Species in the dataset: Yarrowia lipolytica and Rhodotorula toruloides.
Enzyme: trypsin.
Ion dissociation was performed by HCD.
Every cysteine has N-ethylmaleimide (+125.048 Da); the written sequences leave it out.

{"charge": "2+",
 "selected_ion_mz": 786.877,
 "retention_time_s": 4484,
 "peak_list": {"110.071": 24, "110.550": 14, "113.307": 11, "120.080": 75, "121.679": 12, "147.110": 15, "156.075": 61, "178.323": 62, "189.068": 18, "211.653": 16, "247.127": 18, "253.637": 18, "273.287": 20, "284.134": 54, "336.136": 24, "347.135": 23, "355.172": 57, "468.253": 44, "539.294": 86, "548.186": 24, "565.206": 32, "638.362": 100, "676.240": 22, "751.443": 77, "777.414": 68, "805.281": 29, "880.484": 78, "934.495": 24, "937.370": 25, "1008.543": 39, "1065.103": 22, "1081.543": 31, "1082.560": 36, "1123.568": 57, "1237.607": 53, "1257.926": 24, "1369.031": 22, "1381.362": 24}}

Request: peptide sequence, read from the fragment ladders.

The precursor m/z of 786.877 at charge 2+ translates to a neutral mass of 1571.739 Da.

y ladder, starting at 19.018 for water plus a proton, read from the C-terminus:
y1 156.075: +137.057 = H
y? 284.134: +128.059 = a gap that could be Q, or A + G
y? 355.172: +71.038 = A
y? 468.253: +113.081 = L/I
y? 539.294: +71.041 = A
y? 638.362: +99.068 = V
y? 751.443: +113.081 = L/I
y? 880.484: +129.041 = E
y? 1008.543: +128.059 = Q
y? 1123.568: +115.025 = D
y? 1237.607: +114.039 = N
The whole peptide (MH+) lies 335.14 above the last y ion, matching a gap that this step does not resolve

b fragments, read from the N-terminus, starting with one proton (1.007):
b2 189.068: +188.061 = a gap that could be G + M, or S + T
b3 336.136: +147.068 = F
b5 565.206: +229.070 = a gap that could be D + N

Partial sequence: (188.061 Da)FNDQELVALA(128.059 Da)H. Mass does not tell L from I, so L stands for either.

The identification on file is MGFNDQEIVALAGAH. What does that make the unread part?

188.061 Da is MG, whose residues add up to 188.062.
128.059 Da is GA, whose residues add up to 128.059.
Its calculated mass is 1571.740 Da, and the precursor gives 1571.739.

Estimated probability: 99%
Fragment annotation:
ion	m/z
y7	638.362
y6	539.294
y9	880.484
y8	751.443
immonium F	120.080
y1	156.075
y4	355.172
y11	1123.568
y3	284.134
y12	1237.607
y5	468.253
y10	1008.543
b5	565.206
b7-NH3	805.281
b3	336.136
immonium H	110.071
b6-NH3	676.240
b2	189.068